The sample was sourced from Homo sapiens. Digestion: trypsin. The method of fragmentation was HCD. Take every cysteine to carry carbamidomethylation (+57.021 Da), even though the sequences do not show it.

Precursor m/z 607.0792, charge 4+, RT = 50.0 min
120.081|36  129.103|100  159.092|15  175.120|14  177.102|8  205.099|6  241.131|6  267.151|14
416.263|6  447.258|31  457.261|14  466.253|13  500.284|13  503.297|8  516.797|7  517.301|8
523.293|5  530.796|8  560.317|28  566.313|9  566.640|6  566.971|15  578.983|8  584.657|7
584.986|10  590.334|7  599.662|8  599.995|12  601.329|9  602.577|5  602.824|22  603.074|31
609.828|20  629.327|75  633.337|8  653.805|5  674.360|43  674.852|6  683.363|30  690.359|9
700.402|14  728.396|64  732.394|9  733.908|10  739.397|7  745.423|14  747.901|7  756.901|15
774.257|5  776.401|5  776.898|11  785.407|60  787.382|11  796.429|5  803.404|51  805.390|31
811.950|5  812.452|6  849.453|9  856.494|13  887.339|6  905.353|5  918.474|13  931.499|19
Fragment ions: b5 = 629.33, b6 = 728.40, y14²⁺ = 785.41, y7 = 803.40, y6 = 674.36, Imm-F = 120.08, p-NH3⁴⁺ iso1 = 603.07, y12²⁺ = 683.36, y5 = 560.32, p-NH3⁴⁺ = 602.82, y11²⁺ = 609.83, y8 = 931.50, y13²⁺ = 756.90, y1 = 175.12, a6 = 700.40, b8²⁺ = 457.26, y8²⁺ = 466.25, b7 = 856.49, b4 = 500.28, y16³⁺ iso1 = 600.00, y14-NH3²⁺ = 776.90, b15³⁺ iso1 = 584.99, a5 = 601.33, y15²⁺ = 849.45, y10²⁺ = 566.31, y4 = 503.30, y16³⁺ = 599.66, int GF-CO = 177.10, b9²⁺ = 530.80, b13²⁺ = 747.90, b13-NH3²⁺ = 739.40, b15³⁺ = 584.66, b14²⁺ iso1 = 812.45, y15³⁺ = 566.64, y12-NH3²⁺ = 674.85, b2-NH3 = 241.13, int GF = 205.10, y3 = 416.26, b14²⁺ = 811.95, y14-H2O²⁺ = 776.40, p-H2O⁴⁺ = 602.58
Peptide candidates:
1. TRLEEVKGFFSSLKENGSQLR | 99%
Modifications: none
Calculated monoisotopic mass: 2424.2761 Da
Error: +4.8 ppm
Intensity explained: 68%
Source protein: Endoplasmic reticulum aminopeptidase 1 (ERAP1, Q9NZ08)
Taxon: Homo sapiens
Measured neutral mass: 2424.288 Da